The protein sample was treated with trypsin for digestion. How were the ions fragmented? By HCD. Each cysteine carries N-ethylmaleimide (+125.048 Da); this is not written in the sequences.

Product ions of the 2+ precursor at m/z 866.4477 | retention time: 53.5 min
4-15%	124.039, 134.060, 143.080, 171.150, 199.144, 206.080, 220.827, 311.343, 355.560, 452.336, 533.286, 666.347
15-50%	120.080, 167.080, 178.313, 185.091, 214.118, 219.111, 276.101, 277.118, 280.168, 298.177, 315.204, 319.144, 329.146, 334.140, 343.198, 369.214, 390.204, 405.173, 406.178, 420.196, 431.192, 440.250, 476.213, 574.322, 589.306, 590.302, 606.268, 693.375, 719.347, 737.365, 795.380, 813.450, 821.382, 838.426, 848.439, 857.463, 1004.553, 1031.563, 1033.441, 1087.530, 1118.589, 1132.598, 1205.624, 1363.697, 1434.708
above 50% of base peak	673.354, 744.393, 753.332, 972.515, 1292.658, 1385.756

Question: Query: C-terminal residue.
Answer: It is lysine (K).

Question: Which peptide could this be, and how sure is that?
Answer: PSLAASSNFIAPSSSPAK
ID confidence: very strong

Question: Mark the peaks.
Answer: 120.08 (immonium F), 167.08 (b_2-H2O), 185.09 (b_2), 280.17 (b_3-H2O), 298.18 (b_3), 315.20 (y_3), 343.20 (internal SLAA), 369.21 (b_4), 440.25 (b_5), 673.35 (y_7), 744.39 (y_8), 857.46 (y_9), 1004.55 (y_10), 1118.59 (y_11), 1205.62 (y_12), 1292.66 (y_13), 1363.70 (y_14), 1434.71 (y_15)

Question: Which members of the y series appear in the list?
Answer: y3, y7, y8, y9, y10, y11, y12, y13, y14 and y15.

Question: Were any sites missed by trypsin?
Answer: No missed cleavages.

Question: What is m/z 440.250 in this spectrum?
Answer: The peak at m/z 440.250 is assigned to b_5, which represents the first 5 residues (PSLAA), charge 1+.